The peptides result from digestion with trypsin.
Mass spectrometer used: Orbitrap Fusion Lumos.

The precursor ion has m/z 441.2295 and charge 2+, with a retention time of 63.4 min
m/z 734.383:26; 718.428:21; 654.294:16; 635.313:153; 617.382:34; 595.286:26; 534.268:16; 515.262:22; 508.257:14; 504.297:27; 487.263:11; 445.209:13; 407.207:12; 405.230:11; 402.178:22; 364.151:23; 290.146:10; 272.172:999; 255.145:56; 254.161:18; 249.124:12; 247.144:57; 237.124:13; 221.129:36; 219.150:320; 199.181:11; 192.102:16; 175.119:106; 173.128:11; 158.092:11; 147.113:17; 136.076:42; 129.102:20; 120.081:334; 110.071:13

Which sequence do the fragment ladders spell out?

Precursor m/z 441.2295, charge 2+, neutral mass 880.444 Da.

The y ions, taken from the C-terminus, build up from water plus a proton (19.018):
y1 175.119: +156.101 = R
y2 272.172: +97.053 = P
y4 534.268: +262.096 = a gap that could be D + F, or M + M
y5 635.313: +101.045 = T
y6 734.383: +99.070 = V
MH+ minus the last y ion: 147.07 = F

Together the steps give FVT<262.096>PR, with each open stretch written as its mass.

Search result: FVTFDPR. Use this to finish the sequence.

FD weighs 262.095, for the gap of 262.096.
Whole peptide: calculated 880.444 Da, measured 880.444.

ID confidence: 99%
Peak assignments: [(175.119, "y1"), (272.172, "y2"), (534.268, "y4"), (635.313, "y5"), (734.383, "y6"), (247.144, "b2"), (158.092, "y1-17"), (254.161, "y2-18"), (255.145, "y2-17"), (219.150, "a2"), (221.129, "int(TF-28)"), (249.124, "int(TF)"), (364.151, "int(TFD)"), (120.081, "imm(F)")]